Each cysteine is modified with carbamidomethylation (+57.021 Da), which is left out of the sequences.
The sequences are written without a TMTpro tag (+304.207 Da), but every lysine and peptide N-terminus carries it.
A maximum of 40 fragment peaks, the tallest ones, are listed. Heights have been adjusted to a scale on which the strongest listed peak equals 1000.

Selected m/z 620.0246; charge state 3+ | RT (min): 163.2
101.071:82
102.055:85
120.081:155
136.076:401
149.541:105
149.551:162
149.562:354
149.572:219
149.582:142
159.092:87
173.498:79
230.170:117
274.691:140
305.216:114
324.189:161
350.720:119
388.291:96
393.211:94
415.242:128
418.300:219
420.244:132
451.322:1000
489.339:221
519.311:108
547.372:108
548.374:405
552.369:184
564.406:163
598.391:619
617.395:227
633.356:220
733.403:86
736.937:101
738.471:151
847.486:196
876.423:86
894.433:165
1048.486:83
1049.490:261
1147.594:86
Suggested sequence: DVQCSIISVTK, 99%
PTMs: only the fixed ones; Molecular formula: C68[13C]14H142N16[15N]4O25S; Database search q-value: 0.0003; Measured neutral mass: 1857.052 Da; Stretches of unproven order: Q3-S5, S8-V9
Fragment matches:
mz,ion
101.071,Q immonium
305.216,cleaved tag
420.244,b1
451.322,y1
519.311,b2
552.369,y2
738.471,y4
876.423,b5-18
894.433,b5

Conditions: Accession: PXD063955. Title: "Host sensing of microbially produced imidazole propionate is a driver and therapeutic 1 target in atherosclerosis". The sample material stems from Mus musculus. The digesting enzyme was trypsin. Acquired on Orbitrap Fusion with HCD.